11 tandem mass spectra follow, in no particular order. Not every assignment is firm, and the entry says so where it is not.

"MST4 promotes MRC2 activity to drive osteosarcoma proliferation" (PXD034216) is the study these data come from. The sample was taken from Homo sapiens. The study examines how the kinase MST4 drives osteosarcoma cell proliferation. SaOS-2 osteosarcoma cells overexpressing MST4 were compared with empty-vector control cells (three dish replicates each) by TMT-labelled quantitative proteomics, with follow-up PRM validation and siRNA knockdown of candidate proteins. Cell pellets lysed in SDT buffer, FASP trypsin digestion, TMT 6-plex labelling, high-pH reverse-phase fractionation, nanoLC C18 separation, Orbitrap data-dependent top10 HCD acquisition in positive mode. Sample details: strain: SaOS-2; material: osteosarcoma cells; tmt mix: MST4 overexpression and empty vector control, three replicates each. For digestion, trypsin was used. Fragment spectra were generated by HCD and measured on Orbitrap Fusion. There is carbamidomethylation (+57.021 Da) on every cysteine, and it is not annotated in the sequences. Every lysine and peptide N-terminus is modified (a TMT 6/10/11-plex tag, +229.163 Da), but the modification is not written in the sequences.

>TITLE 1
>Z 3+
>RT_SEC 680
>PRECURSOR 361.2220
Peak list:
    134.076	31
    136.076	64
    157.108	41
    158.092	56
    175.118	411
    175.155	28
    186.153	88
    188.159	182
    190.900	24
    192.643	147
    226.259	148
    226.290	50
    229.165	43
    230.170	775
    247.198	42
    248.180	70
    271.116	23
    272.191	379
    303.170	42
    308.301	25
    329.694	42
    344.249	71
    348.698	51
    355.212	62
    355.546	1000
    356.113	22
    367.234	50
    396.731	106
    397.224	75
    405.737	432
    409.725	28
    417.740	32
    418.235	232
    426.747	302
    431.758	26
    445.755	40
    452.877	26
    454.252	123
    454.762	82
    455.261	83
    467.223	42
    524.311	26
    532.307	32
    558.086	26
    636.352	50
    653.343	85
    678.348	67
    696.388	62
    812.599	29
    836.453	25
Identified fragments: none
Plausible peptides: not identified

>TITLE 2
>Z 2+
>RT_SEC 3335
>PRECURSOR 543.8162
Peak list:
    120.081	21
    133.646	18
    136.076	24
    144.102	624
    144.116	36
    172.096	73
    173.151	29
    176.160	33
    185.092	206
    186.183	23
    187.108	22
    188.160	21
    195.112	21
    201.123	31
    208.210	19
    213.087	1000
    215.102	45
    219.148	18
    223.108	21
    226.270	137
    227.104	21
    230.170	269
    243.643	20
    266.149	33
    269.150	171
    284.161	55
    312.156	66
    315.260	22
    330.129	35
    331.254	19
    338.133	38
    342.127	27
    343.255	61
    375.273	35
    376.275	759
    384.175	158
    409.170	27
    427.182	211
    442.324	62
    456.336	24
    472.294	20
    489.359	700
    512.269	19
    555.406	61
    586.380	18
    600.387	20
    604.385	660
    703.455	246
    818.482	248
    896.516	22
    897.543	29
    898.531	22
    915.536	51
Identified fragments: none
Plausible peptides: no peptide assigned

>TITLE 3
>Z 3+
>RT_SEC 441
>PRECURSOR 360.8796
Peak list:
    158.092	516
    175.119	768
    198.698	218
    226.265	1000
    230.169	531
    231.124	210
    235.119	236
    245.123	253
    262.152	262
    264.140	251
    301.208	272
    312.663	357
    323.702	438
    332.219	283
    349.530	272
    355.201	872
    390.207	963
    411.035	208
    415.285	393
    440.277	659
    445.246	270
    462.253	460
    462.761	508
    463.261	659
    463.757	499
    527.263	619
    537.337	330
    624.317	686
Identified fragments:
y1-NH3	158.09
y1	175.12
tag ion	230.17
PH internal	235.12
y2-NH3	245.12
y2	262.15
y4++	264.14
b1	301.21
y5++	312.66
precursor-NH3+++	355.20
y3	390.21
b2-NH3	440.28
b6-NH3++	445.25
y4	527.26
b3-NH3	537.34
y5	624.32
Plausible peptides: {"ARPHQSR": "95%"}
Modified residues: only the fixed ones
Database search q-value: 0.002

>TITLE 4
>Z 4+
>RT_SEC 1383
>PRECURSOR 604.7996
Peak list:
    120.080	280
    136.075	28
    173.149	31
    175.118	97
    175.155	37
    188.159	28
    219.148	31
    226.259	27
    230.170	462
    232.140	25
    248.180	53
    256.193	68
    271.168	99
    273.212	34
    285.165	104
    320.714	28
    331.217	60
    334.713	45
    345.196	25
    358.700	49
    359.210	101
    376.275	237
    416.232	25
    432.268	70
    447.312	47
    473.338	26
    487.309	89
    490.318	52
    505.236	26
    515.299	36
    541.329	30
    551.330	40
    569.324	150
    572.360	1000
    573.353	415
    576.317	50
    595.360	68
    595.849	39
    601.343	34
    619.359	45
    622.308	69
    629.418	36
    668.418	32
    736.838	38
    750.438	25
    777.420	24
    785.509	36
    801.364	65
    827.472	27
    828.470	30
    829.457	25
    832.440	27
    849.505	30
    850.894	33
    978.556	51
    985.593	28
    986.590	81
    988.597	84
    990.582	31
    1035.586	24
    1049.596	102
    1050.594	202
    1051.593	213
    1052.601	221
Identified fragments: none
Plausible peptides: no confident match

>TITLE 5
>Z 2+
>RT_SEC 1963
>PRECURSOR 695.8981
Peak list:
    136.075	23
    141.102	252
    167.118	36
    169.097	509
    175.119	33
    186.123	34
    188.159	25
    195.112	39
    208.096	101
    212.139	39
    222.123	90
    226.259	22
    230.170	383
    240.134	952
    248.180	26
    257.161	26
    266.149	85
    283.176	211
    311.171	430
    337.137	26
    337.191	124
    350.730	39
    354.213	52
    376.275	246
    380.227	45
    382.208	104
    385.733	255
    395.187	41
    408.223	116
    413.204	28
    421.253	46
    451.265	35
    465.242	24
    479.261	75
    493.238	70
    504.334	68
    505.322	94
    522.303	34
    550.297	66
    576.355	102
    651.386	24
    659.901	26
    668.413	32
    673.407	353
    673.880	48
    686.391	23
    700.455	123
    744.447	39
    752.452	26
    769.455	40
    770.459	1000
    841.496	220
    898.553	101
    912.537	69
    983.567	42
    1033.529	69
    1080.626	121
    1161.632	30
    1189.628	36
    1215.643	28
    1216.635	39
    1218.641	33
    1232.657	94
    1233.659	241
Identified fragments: none
Plausible peptides: not identified

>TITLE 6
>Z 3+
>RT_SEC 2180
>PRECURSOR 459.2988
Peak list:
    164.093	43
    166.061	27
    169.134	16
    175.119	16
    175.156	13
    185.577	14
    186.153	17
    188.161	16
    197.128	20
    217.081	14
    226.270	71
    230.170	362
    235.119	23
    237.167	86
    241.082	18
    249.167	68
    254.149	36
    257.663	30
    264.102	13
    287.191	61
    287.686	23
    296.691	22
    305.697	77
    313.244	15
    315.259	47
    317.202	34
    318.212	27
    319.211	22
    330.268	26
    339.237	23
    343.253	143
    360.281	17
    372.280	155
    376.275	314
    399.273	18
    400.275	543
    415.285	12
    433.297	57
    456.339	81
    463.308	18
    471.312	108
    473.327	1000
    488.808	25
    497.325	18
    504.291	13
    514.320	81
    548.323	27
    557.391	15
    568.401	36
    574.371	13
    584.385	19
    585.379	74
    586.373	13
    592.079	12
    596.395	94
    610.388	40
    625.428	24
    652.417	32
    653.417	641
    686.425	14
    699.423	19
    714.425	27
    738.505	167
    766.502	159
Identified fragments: none
Plausible peptides: unidentified

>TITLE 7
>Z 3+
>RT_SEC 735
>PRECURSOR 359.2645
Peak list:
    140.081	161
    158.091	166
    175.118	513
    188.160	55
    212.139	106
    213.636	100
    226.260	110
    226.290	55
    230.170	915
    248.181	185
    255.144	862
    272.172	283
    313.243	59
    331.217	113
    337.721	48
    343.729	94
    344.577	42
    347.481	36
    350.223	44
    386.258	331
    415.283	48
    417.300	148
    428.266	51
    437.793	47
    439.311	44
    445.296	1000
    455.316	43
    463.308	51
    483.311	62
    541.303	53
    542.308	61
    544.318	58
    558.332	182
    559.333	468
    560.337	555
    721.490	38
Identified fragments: none
Plausible peptides: none found

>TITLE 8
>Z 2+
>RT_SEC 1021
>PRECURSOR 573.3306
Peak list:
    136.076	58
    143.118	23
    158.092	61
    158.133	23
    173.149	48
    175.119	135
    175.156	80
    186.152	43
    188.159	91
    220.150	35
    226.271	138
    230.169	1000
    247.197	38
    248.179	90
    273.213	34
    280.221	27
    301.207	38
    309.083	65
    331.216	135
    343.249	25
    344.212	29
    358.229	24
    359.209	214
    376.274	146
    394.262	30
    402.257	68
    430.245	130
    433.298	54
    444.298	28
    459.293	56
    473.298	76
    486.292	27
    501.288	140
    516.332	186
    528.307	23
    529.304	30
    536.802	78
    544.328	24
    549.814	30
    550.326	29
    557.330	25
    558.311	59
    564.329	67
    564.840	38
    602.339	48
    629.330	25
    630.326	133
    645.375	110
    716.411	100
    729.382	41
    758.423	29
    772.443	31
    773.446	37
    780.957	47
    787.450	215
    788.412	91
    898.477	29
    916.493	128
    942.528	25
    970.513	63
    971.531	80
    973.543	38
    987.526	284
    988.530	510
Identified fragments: none
Plausible peptides: no confident match

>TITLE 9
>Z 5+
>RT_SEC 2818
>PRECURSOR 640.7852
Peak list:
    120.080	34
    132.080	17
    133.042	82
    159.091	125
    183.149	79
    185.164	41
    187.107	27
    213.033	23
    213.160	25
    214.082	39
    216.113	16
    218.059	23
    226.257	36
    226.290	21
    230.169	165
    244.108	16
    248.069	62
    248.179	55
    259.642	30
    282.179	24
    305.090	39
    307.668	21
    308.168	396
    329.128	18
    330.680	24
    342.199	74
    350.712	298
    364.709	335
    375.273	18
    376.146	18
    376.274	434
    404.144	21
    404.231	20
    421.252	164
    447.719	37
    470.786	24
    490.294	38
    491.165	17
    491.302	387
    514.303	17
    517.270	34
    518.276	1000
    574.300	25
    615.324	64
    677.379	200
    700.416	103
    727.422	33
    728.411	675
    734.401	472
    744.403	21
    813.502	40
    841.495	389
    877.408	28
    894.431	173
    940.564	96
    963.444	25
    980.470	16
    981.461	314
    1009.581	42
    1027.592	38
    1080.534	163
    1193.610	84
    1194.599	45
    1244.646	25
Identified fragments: none
Plausible peptides: no peptide assigned

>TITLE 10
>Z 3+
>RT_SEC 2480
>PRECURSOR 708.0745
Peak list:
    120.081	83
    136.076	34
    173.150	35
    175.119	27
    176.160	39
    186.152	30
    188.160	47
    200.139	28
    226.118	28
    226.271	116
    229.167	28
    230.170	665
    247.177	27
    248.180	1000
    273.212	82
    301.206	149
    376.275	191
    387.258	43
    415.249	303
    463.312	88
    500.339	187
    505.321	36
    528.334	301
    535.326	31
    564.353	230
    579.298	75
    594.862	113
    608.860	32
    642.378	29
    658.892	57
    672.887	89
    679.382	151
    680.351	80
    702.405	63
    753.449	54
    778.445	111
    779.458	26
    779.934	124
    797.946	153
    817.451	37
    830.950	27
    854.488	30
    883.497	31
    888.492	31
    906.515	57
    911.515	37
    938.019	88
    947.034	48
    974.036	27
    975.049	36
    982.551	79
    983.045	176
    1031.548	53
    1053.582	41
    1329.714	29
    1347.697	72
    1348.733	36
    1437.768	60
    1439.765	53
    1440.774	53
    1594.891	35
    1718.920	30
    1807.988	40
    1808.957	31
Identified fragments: none
Plausible peptides: not identified

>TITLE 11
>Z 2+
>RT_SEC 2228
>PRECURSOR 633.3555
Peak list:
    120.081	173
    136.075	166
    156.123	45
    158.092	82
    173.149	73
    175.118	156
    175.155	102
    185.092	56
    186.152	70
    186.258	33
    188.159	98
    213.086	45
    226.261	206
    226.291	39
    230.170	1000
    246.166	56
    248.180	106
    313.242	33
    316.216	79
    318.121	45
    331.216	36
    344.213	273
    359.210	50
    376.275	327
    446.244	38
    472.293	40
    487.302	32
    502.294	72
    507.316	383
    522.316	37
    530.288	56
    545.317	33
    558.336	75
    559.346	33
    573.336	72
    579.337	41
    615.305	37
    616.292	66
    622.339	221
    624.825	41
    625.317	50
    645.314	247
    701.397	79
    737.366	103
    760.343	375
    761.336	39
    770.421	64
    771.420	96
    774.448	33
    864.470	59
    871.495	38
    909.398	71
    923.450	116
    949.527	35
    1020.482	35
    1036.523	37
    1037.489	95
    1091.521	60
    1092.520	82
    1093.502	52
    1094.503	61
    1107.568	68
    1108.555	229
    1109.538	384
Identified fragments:
immonium Y	136.08
y1-NH3	158.09
y1	175.12
tag ion	230.17
b2	446.24
b3	545.32
y6	622.34
b5	701.40
b6	864.47
y9	949.53
Plausible peptides: {"SEVVGYLGGR": "80%", "another sequence or form": "20%"}